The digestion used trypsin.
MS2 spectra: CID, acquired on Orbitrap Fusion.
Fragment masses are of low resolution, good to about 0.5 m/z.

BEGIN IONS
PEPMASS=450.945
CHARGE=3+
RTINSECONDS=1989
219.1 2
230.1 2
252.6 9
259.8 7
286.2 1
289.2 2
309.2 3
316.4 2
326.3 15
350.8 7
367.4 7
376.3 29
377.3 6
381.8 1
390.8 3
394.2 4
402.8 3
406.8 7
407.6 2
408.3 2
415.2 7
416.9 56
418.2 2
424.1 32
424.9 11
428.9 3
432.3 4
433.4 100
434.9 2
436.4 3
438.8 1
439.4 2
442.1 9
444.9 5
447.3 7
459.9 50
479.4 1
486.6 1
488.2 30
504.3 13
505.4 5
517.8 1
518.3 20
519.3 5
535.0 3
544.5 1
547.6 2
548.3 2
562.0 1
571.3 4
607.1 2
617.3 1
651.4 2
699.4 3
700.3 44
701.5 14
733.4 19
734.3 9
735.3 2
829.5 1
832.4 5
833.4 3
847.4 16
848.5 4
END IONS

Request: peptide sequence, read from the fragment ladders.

A precursor at m/z 450.945 with charge 3+ means a neutral mass of 1349.813 Da.

y series | from C-terminus | start H2O + H+ (19.018):
y1 376.3: +357.3 = K(+229.16)
y2 433.4: +57.1 = G
y3 504.3: +70.9 = A
y4 651.4: +147.1 = F
Last y ion to MH+: 699.4 = possibly K(+229.16) + L/I, after taking off the terminal +229.16

The b series goes from the N-terminus, and its starting value is a proton (1.007):
b? 571.3: +570.3 = an unresolved gap
b? 700.3: +129.0 = E
b? 847.4: +147.1 = F
The whole peptide (MH+ - H2O) lies 485.4 above the last b ion, matching possibly K(+229.16) + Q

Reading, N- to C-terminus: (570.3 Da)EFAGK(+229.16) (unresolved stretches are given as masses).

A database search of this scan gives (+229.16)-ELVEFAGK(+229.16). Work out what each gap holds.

(+229.16)-ELV accounts for the 570.3 gap (calc. 570.358).
The peptide's calculated mass is 1349.796 Da.

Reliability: very strong
Assigned peaks: y3++ at 252.6, y4++ at 326.3, b4++ at 350.8, y1+ at 376.3, y1+ M+1 at 377.3, y5++ at 390.8, b5++ at 424.1, y2+ at 433.4, b6++ at 459.9, y3+ at 504.3, y3+ M+1 at 505.4, b3+ at 571.3, y4+ at 651.4, b4+ at 700.3, b4+ M+1 at 701.5, b5+ at 847.4, b5+ M+1 at 848.5